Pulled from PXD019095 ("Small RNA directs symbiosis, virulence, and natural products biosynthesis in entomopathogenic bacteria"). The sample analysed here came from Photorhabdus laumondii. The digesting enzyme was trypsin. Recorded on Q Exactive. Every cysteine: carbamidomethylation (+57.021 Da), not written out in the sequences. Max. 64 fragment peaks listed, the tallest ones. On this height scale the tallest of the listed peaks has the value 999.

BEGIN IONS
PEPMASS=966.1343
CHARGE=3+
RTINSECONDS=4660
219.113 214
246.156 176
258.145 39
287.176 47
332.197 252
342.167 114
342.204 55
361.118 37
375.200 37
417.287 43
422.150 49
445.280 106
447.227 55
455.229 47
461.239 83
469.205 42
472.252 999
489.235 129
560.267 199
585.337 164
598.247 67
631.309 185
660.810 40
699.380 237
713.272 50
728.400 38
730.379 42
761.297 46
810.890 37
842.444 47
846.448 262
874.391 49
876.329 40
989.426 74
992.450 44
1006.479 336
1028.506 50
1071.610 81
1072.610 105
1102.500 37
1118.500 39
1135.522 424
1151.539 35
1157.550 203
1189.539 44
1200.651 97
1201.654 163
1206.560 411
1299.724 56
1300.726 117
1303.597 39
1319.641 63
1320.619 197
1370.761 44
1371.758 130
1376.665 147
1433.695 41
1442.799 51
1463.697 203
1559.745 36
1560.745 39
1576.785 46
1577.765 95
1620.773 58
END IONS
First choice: FAIIDPANGEEYLSGLAECFNLPEAR (0.99)
Mods: only the fixed ones
Molecular formula: C129H194N32O42S
Calculated mass: 2895.3749 Da
Mass error: +2.1 ppm
Intensity explained: 71%
Cleavages seen: 20 of 25
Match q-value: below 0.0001
From protein: Acetate kinase (ackA, Q7N2I1)
Protein's organism: Photorhabdus laumondii
Fragment annotation: b2 219.113, y2 246.156, int LSG 258.145, b3 332.197, int IID 342.204, int AEC 361.118, y3 375.200, a4 417.287, int EEY 422.150, b4 445.280, y4-NH3 455.229, int PANGE 469.205, y4 472.252, y5 585.337, int PANGEE 598.247, y6 699.380, b7 728.400, b8 842.444, y7 846.448, y8 1006.479, b10 1028.506, y9-NH3 1118.500, y9 1135.522, b11 1157.550, y10-NH3 1189.539, y10 1206.560, b12-NH3 1303.597, y11 1319.641, b12 1320.619, y12 1376.665, b13 1433.695, y13 1463.697, b15-H2O 1559.745, b15-H2O isotope 1560.745, y14 1576.785, b15 1577.765